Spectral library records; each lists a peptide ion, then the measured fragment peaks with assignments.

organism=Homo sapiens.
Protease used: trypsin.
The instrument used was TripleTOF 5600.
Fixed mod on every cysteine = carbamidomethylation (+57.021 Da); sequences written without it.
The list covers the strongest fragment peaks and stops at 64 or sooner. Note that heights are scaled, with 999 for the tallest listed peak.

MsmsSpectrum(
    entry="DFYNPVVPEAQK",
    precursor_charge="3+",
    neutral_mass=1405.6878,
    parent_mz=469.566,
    peaks=[
    (86.097, 535),
    (120.080, 232, "immonium F"),
    (129.101, 300, "y1-H2O"),
    (143.116, 281),
    (159.096, 188),
    (185.170, 162),
    (187.148, 159),
    (201.119, 211),
    (204.135, 278),
    (213.160, 257),
    (215.137, 195),
    (235.107, 369, "a2"),
    (258.149, 240, "y2-NH3"),
    (263.101, 230, "b2"),
    (286.657, 207, "y5^2"),
    (346.213, 188, "y3"),
    (347.676, 234),
    (355.201, 167),
    (384.267, 165),
    (409.242, 207),
    (416.229, 203),
    (428.892, 236),
    (429.215, 228),
    (434.563, 580),
    (455.588, 182),
    (466.229, 412),
    (495.293, 234),
    (513.754, 366),
    (515.297, 182),
    (515.325, 160),
    (538.291, 211),
    (540.220, 253),
    (562.801, 205),
    (572.292, 623),
    (572.311, 742, "y5"),
    (578.235, 159),
    (579.286, 178),
    (587.301, 949),
    (619.354, 288),
    (620.247, 184, "b5-NH3"),
    (626.344, 228),
    (634.273, 298),
    (635.277, 460),
    (637.257, 208, "b5"),
    (637.318, 275),
    (638.327, 412),
    (665.360, 206),
    (669.346, 189),
    (671.379, 669, "y6"),
    (694.333, 458),
    (713.365, 274),
    (720.431, 182),
    (726.361, 999),
    (736.330, 234, "b6"),
    (759.412, 207),
    (759.453, 228),
    (778.417, 189),
    (781.385, 205),
    (817.495, 263),
    (821.339, 205),
    (825.436, 298),
    (867.478, 234, "y8")
]
)
Confidence in the match: almost certain, 98%

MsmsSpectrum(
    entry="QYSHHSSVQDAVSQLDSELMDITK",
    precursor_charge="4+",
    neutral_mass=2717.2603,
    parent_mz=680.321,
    peaks=[
    (84.046, 156, "immonium E-H2O"),
    (86.096, 417, "immonium L/I"),
    (101.069, 219),
    (120.079, 157),
    (203.068, 123, "int(DS)"),
    (215.139, 143, "int(IT)"),
    (216.097, 340, "int(SQ)"),
    (248.148, 136),
    (248.160, 262, "y2"),
    (314.099, 176),
    (360.163, 246),
    (361.237, 131),
    (361.248, 124, "y3"),
    (427.185, 267),
    (441.203, 121),
    (470.216, 122),
    (476.275, 349, "y4"),
    (519.226, 210, "b9-NH3^2"),
    (567.737, 136),
    (576.255, 274, "b10-H2O^2"),
    (576.748, 732, "b10-NH3^2"),
    (585.248, 280, "b10^2"),
    (585.268, 457),
    (606.770, 129),
    (607.313, 560, "y5"),
    (611.761, 615, "b11-H2O^2"),
    (612.278, 194),
    (620.773, 999, "b11^2"),
    (620.796, 259),
    (636.255, 135, "b5-NH3"),
    (653.279, 142, "b5"),
    (661.307, 188, "b12-H2O^2"),
    (670.301, 333, "b12^2"),
    (670.320, 319),
    (695.819, 182),
    (704.830, 177),
    (713.323, 158),
    (720.373, 231),
    (720.403, 675, "y6"),
    (757.520, 170),
    (768.851, 315, "b14-H2O^2"),
    (777.845, 223, "b14^2"),
    (792.304, 122),
    (810.326, 122, "b7-NH3"),
    (831.431, 138, "y7-H2O"),
    (831.478, 170),
    (849.435, 158, "y7"),
    (850.455, 122),
    (859.546, 154),
    (926.433, 205, "b17-H2O^2"),
    (936.453, 499, "y8"),
    (936.491, 362),
    (1029.655, 183),
    (1033.509, 142, "y19^2"),
    (1037.433, 135, "b9-NH3"),
    (1051.482, 737),
    (1051.512, 619, "y9"),
    (1051.535, 171),
    (1051.568, 143),
    (1152.488, 156, "b10-NH3"),
    (1164.568, 211, "y10"),
    (1164.602, 260),
    (1339.607, 189, "b12")
]
)
Confidence in the match: almost certain, 99%

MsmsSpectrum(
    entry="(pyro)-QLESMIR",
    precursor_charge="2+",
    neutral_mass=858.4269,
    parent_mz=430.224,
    peaks=[
    (84.046, 40),
    (86.095, 88, "immonium L/I"),
    (102.054, 78, "immonium E"),
    (120.082, 23),
    (156.111, 19),
    (171.079, 25),
    (175.118, 203, "y1"),
    (185.097, 24),
    (186.107, 16),
    (197.129, 353, "a2"),
    (199.072, 44),
    (217.084, 40),
    (217.142, 18),
    (219.082, 22),
    (225.122, 133, "b2"),
    (225.135, 26),
    (271.178, 74, "y2-NH3"),
    (288.205, 370, "y2"),
    (312.105, 22),
    (312.176, 22),
    (322.182, 18),
    (326.179, 40),
    (330.109, 36),
    (345.227, 16),
    (354.160, 29, "b3"),
    (354.172, 18),
    (354.188, 18),
    (376.170, 22),
    (405.177, 29),
    (413.195, 25),
    (415.203, 36),
    (419.233, 107),
    (419.248, 180, "y3"),
    (421.217, 48, "prec-H2O^2"),
    (423.178, 55, "b4-H2O"),
    (423.196, 66),
    (441.193, 77, "b4"),
    (441.210, 63),
    (443.198, 40),
    (478.228, 29),
    (488.243, 22),
    (488.274, 29, "y4-H2O"),
    (496.246, 22),
    (506.272, 999, "y4"),
    (507.251, 22),
    (507.283, 44),
    (513.328, 20),
    (554.234, 60, "b5-H2O"),
    (562.313, 33),
    (572.229, 18, "b5"),
    (575.354, 18),
    (599.286, 25),
    (617.288, 81),
    (617.316, 206, "y5-H2O"),
    (618.311, 18),
    (633.328, 22),
    (635.289, 59),
    (635.313, 125, "y5"),
    (635.333, 150),
    (638.407, 18),
    (675.391, 19),
    (740.367, 18),
    (757.405, 15),
    (762.447, 15)
]
)
Confidence in the match: highly likely, 90%

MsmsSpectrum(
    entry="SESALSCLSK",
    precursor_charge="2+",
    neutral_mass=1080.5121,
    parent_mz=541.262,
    peaks=[
    (84.045, 151, "immonium E-H2O"),
    (84.082, 122, "immonium K-NH3"),
    (86.097, 178, "immonium L/I"),
    (126.054, 122),
    (129.105, 109),
    (147.115, 122, "y1"),
    (154.050, 137),
    (171.074, 124),
    (189.087, 555, "a2"),
    (189.099, 195),
    (199.072, 110, "b2-H2O"),
    (217.076, 456),
    (217.089, 447),
    (234.143, 165, "y2"),
    (235.107, 140),
    (248.069, 124),
    (258.143, 122),
    (274.112, 109),
    (276.159, 116),
    (286.123, 109),
    (304.115, 151, "b3"),
    (316.062, 141),
    (347.207, 132),
    (347.233, 124, "y3"),
    (357.138, 193, "b4-H2O"),
    (361.157, 130, "int(LSC)"),
    (375.160, 124, "b4"),
    (385.078, 260),
    (403.094, 323),
    (412.255, 172),
    (418.242, 195),
    (424.217, 112, "y8-H2O^2"),
    (435.200, 109),
    (456.154, 165),
    (456.172, 166),
    (484.156, 180),
    (488.242, 109, "b5"),
    (505.791, 136),
    (532.271, 136, "prec-H2O^2"),
    (543.338, 137),
    (581.297, 999),
    (585.412, 168),
    (594.266, 139),
    (594.297, 750, "y5"),
    (594.321, 194),
    (595.282, 136),
    (613.375, 109),
    (670.396, 136),
    (680.362, 165),
    (707.377, 767, "y6"),
    (766.466, 130),
    (778.385, 151),
    (778.421, 264, "y7"),
    (778.447, 125),
    (784.463, 191),
    (847.431, 167, "y8-H2O"),
    (865.394, 139),
    (865.424, 824),
    (865.447, 958, "y8"),
    (865.469, 611),
    (865.483, 359),
    (913.514, 192)
]
)
Confidence in the match: almost certain, 99%

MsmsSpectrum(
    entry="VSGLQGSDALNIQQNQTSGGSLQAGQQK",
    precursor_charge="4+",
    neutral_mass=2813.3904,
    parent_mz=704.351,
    peaks=[
    (86.098, 533, "immonium L/I"),
    (101.072, 184, "immonium Q"),
    (186.089, 113, "int(QG)"),
    (228.135, 113, "int(LN)"),
    (242.149, 219, "int(LQ)"),
    (243.108, 99, "int(QN)"),
    (244.122, 141),
    (257.123, 152, "int(QQ)"),
    (258.144, 238, "y2-NH3"),
    (275.172, 170, "y2"),
    (321.175, 115),
    (371.170, 235, "int(QQN)"),
    (386.200, 198, "y3-NH3"),
    (398.207, 106),
    (403.228, 106, "y3"),
    (417.213, 198),
    (445.208, 293),
    (460.253, 573, "y4"),
    (482.201, 120),
    (531.285, 999, "y5"),
    (531.304, 137),
    (558.251, 124),
    (583.261, 117),
    (624.297, 94),
    (641.344, 94),
    (642.294, 99),
    (642.326, 342, "y6-NH3"),
    (642.344, 151),
    (659.331, 384),
    (659.359, 325, "y6"),
    (686.380, 150),
    (686.403, 99),
    (687.351, 158),
    (687.370, 178),
    (695.333, 103),
    (726.345, 170, "b8-H2O"),
    (744.352, 277, "b8"),
    (757.372, 106, "y15-H2O^2"),
    (797.363, 227, "b9-H2O"),
    (811.389, 113),
    (815.360, 207),
    (815.403, 375, "b9"),
    (816.394, 94),
    (870.373, 106),
    (910.478, 129, "b10-H2O"),
    (916.506, 134),
    (928.480, 134, "b10"),
    (955.488, 149, "y10-H2O"),
    (973.474, 292),
    (973.514, 279, "y10"),
    (983.459, 145),
    (1024.529, 96),
    (1042.473, 115),
    (1042.513, 572, "b11"),
    (1060.533, 308, "y11"),
    (1060.562, 314),
    (1061.512, 156),
    (1155.594, 193, "b12"),
    (1161.554, 205),
    (1161.582, 108, "y12"),
    (1161.620, 193),
    (1411.734, 106, "b14")
]
)
Confidence in the match: almost certain, 99%

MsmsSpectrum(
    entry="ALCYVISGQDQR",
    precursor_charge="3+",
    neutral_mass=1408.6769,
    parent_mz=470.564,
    peaks=[
    (84.048, 113),
    (86.098, 464, "immonium L/I"),
    (110.073, 105),
    (120.080, 621),
    (129.101, 157),
    (136.077, 138, "immonium Y"),
    (157.136, 131, "a2"),
    (159.077, 105),
    (175.115, 136, "y1"),
    (185.131, 105, "b2"),
    (187.075, 106),
    (205.094, 149),
    (205.104, 148),
    (246.157, 176),
    (254.150, 112),
    (296.104, 139),
    (303.178, 512, "y2"),
    (319.132, 183),
    (319.147, 184),
    (324.104, 165),
    (345.161, 350, "b3"),
    (359.236, 174),
    (365.189, 114),
    (367.189, 103),
    (373.191, 138),
    (417.197, 191),
    (418.210, 284, "y3"),
    (423.174, 228),
    (433.204, 106),
    (444.278, 157),
    (445.280, 196),
    (461.740, 112),
    (494.204, 149),
    (508.220, 195, "b4"),
    (522.287, 298),
    (522.309, 832),
    (529.232, 113, "y4-NH3"),
    (531.314, 130),
    (532.317, 297),
    (546.263, 212, "y4"),
    (550.264, 300),
    (579.287, 184),
    (579.313, 112),
    (586.277, 119),
    (603.282, 404, "y5"),
    (607.297, 359, "b5"),
    (621.346, 112),
    (621.382, 228),
    (631.372, 192),
    (631.389, 227),
    (663.363, 183),
    (664.355, 272),
    (690.313, 999, "y6"),
    (690.341, 481),
    (713.360, 104),
    (718.375, 120),
    (734.379, 193),
    (735.417, 314),
    (775.408, 148),
    (777.426, 155),
    (792.433, 483),
    (792.471, 122),
    (803.407, 200, "y7"),
    (902.468, 112, "y8")
]
)
Confidence in the match: almost certain, 99%